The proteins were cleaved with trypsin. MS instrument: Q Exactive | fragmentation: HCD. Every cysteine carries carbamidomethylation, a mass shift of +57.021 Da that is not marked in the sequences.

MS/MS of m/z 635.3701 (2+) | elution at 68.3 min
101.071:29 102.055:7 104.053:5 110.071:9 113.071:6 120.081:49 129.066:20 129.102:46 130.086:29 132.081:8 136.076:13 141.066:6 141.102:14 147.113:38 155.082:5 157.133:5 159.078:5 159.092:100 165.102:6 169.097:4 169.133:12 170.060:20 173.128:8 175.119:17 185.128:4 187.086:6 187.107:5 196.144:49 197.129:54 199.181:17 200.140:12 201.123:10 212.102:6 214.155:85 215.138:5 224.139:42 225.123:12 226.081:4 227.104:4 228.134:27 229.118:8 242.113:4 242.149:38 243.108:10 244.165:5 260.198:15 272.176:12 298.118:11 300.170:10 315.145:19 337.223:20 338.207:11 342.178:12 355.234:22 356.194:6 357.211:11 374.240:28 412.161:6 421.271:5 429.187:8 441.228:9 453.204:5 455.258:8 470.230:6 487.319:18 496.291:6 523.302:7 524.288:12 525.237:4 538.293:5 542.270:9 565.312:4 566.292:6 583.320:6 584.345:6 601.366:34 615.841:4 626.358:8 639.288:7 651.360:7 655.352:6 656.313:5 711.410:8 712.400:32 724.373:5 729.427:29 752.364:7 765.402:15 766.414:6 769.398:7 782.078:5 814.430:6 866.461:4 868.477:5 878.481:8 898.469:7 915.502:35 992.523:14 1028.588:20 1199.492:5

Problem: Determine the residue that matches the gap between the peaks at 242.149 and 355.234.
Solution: The distance between the peaks is 113.085, which fits the residue mass of leucine or isoleucine (L/I), 113.084.

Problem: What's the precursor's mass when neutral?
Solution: The value is 1268.726 Da, the product of (m/z − 1.00728) and 2.

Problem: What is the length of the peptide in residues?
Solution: A total of 10 residues.

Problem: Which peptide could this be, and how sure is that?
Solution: QLLWQNLNIK - 99%

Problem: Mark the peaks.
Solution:
- y1, 147.113
- y2, 260.198
- y3, 374.240
- y4, 487.319
- y5, 601.366
- y6, 729.427
- y7, 915.502
- y8, 1028.588
- b2, 242.149
- b3, 355.234
- y1-H2O, 129.102
- y1-NH3, 130.086
- y3-NH3, 357.211
- y5-NH3, 584.345
- y6-NH3, 712.400
- y7-NH3, 898.469
- b2-H2O, 224.139
- b2-NH3, 225.123
- b3-H2O, 337.223
- b3-NH3, 338.207
- b4-H2O, 523.302
- b4-NH3, 524.288
- b5-H2O, 651.360
- b6-H2O, 765.402
- b7-H2O, 878.481
- b8-H2O, 992.523
- a1, 101.071
- a2, 214.155
- parent-H2O++, 626.358
- int(NL-CO), 200.140
- int(NL), 228.134
- int(QN), 243.108
- int(LW-CO), 272.176
- int(LW), 300.170
- int(WQ), 315.145
- int(NLN), 342.178
- int(QNL), 356.194
- int(WQN), 429.187
- int(NLNI), 455.258
- int(LWQN), 542.270
- imm(W), 159.092

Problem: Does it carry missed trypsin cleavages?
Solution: None present.

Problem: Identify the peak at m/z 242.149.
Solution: For m/z 242.149, the assignment is b2: the first 2 residues (QL), charge 1+.

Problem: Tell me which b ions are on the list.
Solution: b2 and b3.